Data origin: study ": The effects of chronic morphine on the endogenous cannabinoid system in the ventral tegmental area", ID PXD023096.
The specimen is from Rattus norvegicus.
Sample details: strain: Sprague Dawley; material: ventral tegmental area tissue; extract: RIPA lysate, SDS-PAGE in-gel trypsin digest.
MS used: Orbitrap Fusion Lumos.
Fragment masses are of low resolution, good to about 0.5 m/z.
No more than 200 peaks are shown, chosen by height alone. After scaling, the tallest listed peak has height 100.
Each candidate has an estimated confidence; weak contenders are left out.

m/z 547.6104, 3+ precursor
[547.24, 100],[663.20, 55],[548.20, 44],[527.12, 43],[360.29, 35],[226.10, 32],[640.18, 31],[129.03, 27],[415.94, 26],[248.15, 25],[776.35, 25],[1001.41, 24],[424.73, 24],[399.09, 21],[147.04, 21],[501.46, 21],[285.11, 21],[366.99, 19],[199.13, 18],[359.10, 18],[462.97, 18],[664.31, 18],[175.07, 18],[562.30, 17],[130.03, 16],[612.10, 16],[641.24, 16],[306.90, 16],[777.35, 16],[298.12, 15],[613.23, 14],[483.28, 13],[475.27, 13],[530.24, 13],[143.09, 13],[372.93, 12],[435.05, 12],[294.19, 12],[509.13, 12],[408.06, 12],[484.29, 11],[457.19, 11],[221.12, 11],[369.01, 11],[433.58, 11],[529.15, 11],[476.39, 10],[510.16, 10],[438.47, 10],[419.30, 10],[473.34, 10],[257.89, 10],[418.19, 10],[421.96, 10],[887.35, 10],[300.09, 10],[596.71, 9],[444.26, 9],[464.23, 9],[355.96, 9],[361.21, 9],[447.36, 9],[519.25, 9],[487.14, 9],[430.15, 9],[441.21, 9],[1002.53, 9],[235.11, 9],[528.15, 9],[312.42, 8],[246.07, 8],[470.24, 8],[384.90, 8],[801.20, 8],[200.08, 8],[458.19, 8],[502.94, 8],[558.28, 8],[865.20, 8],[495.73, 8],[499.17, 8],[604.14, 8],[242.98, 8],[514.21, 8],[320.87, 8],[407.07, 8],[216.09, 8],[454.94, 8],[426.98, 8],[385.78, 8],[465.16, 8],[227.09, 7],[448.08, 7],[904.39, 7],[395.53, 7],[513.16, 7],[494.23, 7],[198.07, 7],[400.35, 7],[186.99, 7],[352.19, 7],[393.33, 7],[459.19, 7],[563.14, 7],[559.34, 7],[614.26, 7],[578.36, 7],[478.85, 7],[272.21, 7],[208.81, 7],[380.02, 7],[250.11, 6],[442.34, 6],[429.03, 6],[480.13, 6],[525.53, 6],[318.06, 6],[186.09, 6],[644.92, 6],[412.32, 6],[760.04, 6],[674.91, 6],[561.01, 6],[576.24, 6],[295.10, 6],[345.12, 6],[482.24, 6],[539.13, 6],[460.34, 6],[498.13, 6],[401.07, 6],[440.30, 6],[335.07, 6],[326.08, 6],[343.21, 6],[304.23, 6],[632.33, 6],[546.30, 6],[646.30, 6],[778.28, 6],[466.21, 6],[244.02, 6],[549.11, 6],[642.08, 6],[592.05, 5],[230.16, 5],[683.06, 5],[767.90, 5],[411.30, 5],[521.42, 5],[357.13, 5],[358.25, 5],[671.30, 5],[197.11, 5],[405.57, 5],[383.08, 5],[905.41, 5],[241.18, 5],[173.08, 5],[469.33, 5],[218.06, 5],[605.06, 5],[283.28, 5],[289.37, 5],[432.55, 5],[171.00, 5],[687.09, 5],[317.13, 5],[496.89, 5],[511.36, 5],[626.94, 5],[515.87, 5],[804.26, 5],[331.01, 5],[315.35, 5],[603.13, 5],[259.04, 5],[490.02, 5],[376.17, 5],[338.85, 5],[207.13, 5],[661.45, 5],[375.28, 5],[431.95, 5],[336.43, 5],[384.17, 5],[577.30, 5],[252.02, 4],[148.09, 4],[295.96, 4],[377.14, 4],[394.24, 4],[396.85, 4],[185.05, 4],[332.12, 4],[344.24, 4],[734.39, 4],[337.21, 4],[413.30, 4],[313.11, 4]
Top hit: M[Oxidation]HNQIPQITSDGKR
Confidence: very high
Mods: oxidation on M1; Calculated mass: 1639.8100 Da; Intensity explained: 20%; Bond coverage: 10 of 13; Taxon: Rattus norvegicus; Measured neutral mass: 1639.809 Da; Stretches of unproven order: M1-N3, G12-K13
Ions assigned:
ion	m/z
y1	175.07
b2 or y2-H2O	285.11
y3	360.29
y3 13C	361.21
b3	399.09
y4	475.27
y9++	501.46
b4	527.12
b4 13C	528.15
y5	562.30
y5 13C	563.14
b5	640.18
y6	663.20
y6 13C	664.31
y7	776.35
y7 13C	777.35
y8	904.39
y8 13C	905.41
y9	1001.41
y9 13C	1002.53